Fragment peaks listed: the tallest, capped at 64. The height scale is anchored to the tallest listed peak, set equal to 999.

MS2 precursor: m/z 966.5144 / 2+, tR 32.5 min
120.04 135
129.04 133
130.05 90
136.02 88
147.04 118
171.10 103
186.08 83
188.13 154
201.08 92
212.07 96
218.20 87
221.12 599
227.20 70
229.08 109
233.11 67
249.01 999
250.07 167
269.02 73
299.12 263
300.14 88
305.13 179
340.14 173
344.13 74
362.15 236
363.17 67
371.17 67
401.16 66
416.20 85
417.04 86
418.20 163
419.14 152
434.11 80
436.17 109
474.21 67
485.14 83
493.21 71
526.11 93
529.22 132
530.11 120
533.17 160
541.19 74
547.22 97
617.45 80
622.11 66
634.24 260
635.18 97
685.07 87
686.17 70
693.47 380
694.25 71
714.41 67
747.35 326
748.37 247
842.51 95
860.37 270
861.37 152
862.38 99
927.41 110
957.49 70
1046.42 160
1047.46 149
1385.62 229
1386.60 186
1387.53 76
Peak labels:
- 147.04: y1 +K
- 218.20: y2 +A
- 305.13: y3 +S
- 418.20: y4 +L
- 533.17: y5 +D
- 634.24: y6 +T
- 747.35: y7 +L
- 860.37: y8 +L
- 1046.42: y9 +W
- 1385.62: y12 +PNQ
- 693.47: y12(2+)
- 842.51: y15(2+) +IGQ
- 249.01: b2 +TF
- 362.15: b3 +I
- 419.14: b4 +G
- 547.22: b5 +Q
- 129.04: y1-18
- 344.13: b3-18
- 529.22: b5-18
- 221.12: a2
- 957.49: p-18(2+)
- 120.04: immonium F
- 363.17: b3 M+1
- 635.18: y6 M+1
- 861.37: y8 M+1
- 1386.60: y12 M+1
Peptide call: TFIGQPNQWLLTDLSAK
P(correct): 99%
Chemical formula: C89H138N22O26 | Theoretical neutral mass: 1931.0153 Da | Matched intensity: 59% | Cleavages seen: 13 of 16 | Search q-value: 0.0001 | From protein: Rho GTPase activating protein at 16F, isoform E (RhoGAP16F, X2JCF3) | Protein positions: 388-404 | Residues the ladder does not order: T1-F2, P6-Q8

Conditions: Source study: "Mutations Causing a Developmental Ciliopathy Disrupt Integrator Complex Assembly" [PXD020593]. Species in the dataset: Drosophila melanogaster and Homo sapiens. Sample conditions: strain: S2. The proteins underwent trypsin digestion. Acquisition instrument: Orbitrap Fusion. Low-resolution MS/MS; allow 0.5 m/z on fragment masses.